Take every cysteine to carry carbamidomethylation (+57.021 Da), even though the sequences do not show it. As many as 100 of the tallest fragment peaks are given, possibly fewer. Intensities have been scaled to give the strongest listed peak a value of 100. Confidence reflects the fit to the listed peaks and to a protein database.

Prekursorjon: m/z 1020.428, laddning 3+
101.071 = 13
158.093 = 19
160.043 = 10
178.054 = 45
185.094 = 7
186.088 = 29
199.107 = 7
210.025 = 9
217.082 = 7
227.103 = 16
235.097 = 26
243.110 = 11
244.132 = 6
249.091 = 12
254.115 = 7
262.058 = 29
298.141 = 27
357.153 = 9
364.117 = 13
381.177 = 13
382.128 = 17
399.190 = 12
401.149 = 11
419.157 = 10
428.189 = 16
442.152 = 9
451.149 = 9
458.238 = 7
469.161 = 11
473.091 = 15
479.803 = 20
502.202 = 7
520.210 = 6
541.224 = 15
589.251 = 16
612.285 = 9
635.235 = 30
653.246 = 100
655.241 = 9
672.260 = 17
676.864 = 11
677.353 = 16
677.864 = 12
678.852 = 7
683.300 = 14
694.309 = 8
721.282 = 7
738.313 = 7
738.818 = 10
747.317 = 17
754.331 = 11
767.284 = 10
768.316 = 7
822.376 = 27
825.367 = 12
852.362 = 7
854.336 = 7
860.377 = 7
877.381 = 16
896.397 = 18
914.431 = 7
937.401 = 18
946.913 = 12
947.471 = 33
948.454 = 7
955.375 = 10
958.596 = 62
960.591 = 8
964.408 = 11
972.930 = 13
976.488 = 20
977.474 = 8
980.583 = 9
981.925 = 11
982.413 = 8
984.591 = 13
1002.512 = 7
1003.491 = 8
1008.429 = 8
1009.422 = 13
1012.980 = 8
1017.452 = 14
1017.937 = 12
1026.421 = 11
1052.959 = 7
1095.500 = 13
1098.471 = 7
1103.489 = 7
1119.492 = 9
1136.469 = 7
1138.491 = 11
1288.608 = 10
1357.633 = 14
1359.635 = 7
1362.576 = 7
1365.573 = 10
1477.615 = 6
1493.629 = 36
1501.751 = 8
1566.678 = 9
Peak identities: 235.10 is y2 +TD | 382.13 is y3 +M(+15.99) | 469.16 is y4 +S | 653.25 is y6 +PS | 767.28 is y7 +N | 854.34 is y8 +S | 955.38 is y9 +T | 1026.42 is y10 +A | 1566.68 is y16 | 982.41 is y29^3 | 186.09 is b2 +NA | 243.11 is b3 +G | 357.15 is b4 +N | 428.19 is b5 +A | 672.26 is b7 +ED | 1136.47 is b11 | 1365.57 is b13 +TQ | 683.30 is b13^2 | 1493.63 is b14 +Q | 747.32 is b14^2 | 860.38 is b16^2 +PE | 981.93 is b19^2 +ATA | 1017.45 is b20^2 +A | 1052.96 is b21^2 +A | 1103.49 is b22^2 +T | 217.08 is y2-H2O | 364.12 is y3-H2O | 451.15 is y4-H2O | 589.25 is y6-CH4SO | 635.24 is y6-H2O | 655.24 is b7-NH3 | 738.31 is b14-H2O^2 | 937.40 is b18-H2O^2 | 972.93 is b19-H2O^2 | 1008.43 is b20-H2O^2 | 1138.49 is b23-NH3^2 | 158.09 is a2 | 185.09 is internal PS | 199.11 is internal PE-CO | 227.10 is internal PE | 244.13 is internal ATA | 249.09 is internal M(+15.99)T | 298.14 is internal PEA | 399.19 is internal PEAT | 520.21 is internal PSSM(+15.99)T | 101.07 is imm. Q | 738.82 is b14-H2O^2 13C
Interpretation: NAGNAEDPHTETQQPEATAAATSNPSSM(+15.99)TD, 99%
Modifications: oxidation on M28; Intensity explained: 50%; Bond coverage: 19 of 29; Protein's organism: Homo sapiens; Observed mass: 3058.262 Da; Peptide ends: one end was not made by the enzyme

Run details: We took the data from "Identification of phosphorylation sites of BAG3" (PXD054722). This sample is of Homo sapiens origin. The digestion used trypsin. Fragmentation: HCD; instrument: Q Exactive.